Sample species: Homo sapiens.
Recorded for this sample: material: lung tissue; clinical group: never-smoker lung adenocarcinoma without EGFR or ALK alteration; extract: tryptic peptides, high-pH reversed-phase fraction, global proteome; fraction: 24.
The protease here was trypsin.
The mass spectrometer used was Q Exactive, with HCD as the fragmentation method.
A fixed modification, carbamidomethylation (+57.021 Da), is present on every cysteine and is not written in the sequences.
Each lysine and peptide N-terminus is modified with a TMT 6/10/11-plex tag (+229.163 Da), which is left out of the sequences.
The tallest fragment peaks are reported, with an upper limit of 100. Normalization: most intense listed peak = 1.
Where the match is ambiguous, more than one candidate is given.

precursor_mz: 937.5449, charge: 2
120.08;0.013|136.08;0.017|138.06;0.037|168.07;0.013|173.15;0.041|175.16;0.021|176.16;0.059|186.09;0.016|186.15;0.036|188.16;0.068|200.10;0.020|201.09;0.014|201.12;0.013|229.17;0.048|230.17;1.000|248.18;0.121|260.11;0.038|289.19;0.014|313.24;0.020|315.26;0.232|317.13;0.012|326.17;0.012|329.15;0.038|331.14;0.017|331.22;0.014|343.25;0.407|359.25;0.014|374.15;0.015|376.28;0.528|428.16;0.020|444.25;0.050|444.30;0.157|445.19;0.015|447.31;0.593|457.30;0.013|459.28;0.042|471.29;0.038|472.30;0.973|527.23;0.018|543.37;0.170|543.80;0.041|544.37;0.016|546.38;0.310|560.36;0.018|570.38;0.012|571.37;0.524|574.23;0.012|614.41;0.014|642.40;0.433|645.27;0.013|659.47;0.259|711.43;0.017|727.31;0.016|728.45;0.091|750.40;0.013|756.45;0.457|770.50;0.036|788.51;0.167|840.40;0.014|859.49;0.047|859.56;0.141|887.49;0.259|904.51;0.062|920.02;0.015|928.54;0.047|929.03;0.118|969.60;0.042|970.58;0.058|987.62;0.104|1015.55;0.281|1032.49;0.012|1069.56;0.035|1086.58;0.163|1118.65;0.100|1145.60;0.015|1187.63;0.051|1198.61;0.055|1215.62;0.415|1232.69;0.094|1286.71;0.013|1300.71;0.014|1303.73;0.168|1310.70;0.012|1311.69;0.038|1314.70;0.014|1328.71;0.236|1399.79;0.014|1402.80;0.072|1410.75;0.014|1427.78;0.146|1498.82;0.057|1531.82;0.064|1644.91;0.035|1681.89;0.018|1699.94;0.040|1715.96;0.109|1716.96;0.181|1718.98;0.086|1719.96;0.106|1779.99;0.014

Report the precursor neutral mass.
The expression (m/z − 1.00728) × 2 evaluates to 1873.075 Da.

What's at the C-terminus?
K, lysine.

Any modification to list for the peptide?
Nope.

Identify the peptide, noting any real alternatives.
LEVANMQAELVAK
Match confidence: 99%
Other contenders: n/a

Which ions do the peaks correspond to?
230.17: tag ion; 472.30: b2; 447.31: y2; 376.28: y1; 571.37: b3; 756.45: b5; 642.40: b4; 1215.62: b9; 343.25: b1; 546.38: y3; 1015.55: b7; 659.47: y4; 887.49: b6; 1328.71: b10; 315.26: a1; 543.37: a3; 1303.73: y10; 788.51: y5; 1086.58: b8; 444.30: a2; 1427.78: b11; 929.03: prec-NH3^2; 1118.65: y8; 1232.69: y9; 728.45: a5; 1402.80: y11; 970.58: y7-NH3; 1498.82: b12; 1187.63: a9; 928.54: prec-H2O^2; 969.60: y7-H2O; 1311.69: b10-NH3; 260.11: internal MQ; 329.15: internal QAE; 770.50: y5-H2O; 1069.56: b8-NH3; 200.10: internal QA; 331.14: internal MQA; 186.09: internal AN; 374.15: internal NMQ; 445.19: internal ANMQ; 1410.75: b11-NH3; 1399.79: a11; 359.25: y1-NH3; 201.09: internal AE; 614.41: a4; 1300.71: a10; 317.13: internal ANM; 1310.70: b10-H2O

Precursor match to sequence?
The calculated m/z comes out at 937.5447, for an error of +0.2 ppm.

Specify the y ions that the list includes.
y1, y2, y3, y4, y5, y8, y9, y10 and y11.

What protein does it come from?
Apolipoprotein B-100 (APOB, P04114), residues 864 to 876.

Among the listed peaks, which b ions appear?
b1, b2, b3, b4, b5, b6, b7, b8, b9, b10, b11 and b12.